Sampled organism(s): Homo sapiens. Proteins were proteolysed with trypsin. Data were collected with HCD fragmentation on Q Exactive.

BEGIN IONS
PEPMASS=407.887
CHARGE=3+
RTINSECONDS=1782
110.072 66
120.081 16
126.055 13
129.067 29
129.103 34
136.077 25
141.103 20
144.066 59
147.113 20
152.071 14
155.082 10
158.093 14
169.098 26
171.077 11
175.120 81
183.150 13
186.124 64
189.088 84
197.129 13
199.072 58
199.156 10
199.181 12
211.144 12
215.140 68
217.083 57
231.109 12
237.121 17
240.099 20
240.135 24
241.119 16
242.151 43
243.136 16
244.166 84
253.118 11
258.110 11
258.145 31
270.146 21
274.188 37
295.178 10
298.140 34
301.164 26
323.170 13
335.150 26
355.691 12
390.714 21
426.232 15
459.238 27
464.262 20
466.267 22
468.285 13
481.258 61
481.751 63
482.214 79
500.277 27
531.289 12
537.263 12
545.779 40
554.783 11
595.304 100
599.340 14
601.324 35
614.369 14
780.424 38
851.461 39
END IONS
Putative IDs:
1) LEQAK[+57.0215]LFC[+57.0215]R [very likely, 90%]
Calculated mass: 1220.6336 Da
Share of listed intensity explained: 32%
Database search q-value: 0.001
Protein: Stimulator of interferon genes protein (STING1, Q86WV6)
Species: Homo sapiens
Precursor neutral mass: 1220.639 Da
Matched peaks:
175.120,y_1
335.150,y_2
482.214,y_3
595.304,y_4
780.424,y_5
390.714,y_5++
851.461,y_6
426.232,y_6++
554.783,y_8++
243.136,b_2
158.093,y_1-NH3
481.751,y_7-NH3++
545.779,y_8-H2O++
215.140,a_2
120.081,Imm-F